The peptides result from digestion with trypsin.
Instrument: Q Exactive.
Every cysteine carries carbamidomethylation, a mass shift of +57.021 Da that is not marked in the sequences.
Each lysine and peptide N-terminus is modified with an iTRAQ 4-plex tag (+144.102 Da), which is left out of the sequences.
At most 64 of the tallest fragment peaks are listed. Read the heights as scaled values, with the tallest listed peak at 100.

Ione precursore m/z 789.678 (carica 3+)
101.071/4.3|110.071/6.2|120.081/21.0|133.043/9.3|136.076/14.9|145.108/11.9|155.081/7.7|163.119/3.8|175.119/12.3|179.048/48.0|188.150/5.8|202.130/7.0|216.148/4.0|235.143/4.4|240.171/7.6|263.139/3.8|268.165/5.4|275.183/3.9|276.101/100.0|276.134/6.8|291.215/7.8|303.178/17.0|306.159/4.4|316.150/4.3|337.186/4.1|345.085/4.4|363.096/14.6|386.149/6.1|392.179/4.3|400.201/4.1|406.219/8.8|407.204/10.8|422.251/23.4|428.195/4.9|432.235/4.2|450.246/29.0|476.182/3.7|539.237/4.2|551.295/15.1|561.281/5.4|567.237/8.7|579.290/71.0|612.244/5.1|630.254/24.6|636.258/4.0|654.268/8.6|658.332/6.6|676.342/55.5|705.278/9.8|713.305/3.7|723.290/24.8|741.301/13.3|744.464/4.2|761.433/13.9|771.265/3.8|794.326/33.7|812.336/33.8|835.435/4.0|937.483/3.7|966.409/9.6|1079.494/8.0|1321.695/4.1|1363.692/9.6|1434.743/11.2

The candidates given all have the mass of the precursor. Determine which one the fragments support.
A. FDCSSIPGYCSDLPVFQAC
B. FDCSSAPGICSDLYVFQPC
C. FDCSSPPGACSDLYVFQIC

Candidate B.

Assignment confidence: 99%
Explained peaks: 179.048: y1; 276.101: y2; 407.204: b2; 567.237: b3; 654.268: b4; 741.301: b5; 812.336: b6; 966.409: b8; 1079.494: b9; 386.149: y3-H2O; 636.258: b4-H2O; 723.290: b5-H2O; 794.326: b6-H2O; 539.237: a3; 713.305: a5; 155.081: PG internal; 235.143: YV-CO internal; 263.139: YV internal; 268.165: PGI internal; 276.134: FQ internal; 316.150: SDL internal; 345.085: DCS-H2O internal; 363.096: DCS internal; 392.179: DLY internal; 428.195: PGIC internal; 476.182: ICSD internal; 630.254: PGICSD internal; 101.071: immonium Q; 120.081: immonium F; 133.043: immonium C(cam); 136.076: immonium Y; 145.108: intact tag